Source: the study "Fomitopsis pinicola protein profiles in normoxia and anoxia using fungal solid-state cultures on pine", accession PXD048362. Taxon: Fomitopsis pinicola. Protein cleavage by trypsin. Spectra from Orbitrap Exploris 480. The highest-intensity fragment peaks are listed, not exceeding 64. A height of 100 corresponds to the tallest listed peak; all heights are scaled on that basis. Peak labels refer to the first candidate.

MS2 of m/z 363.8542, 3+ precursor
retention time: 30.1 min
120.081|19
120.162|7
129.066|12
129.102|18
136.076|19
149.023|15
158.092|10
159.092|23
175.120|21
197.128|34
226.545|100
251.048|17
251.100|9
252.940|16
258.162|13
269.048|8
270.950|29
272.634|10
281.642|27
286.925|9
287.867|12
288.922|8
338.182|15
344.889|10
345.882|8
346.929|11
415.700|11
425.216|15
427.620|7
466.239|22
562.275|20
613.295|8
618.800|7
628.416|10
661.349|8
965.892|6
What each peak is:
- 175.120: y1+ +R
- 338.182: y2+ +Y
- 425.216: y3+ +S
- 562.275: y4+ +H
- 281.642: y4++
- 661.349: y5+ +V
- 158.092: y1-NH3+
- 272.634: y4-H2O++
- 415.700: y6-NH3++
- 136.076: Y immonium
- 159.092: W immonium
Peptide candidates:
* ELWVHSYR: 0.50
* EIWVHSYR: 0.50
Neutral mass: 1088.541 Da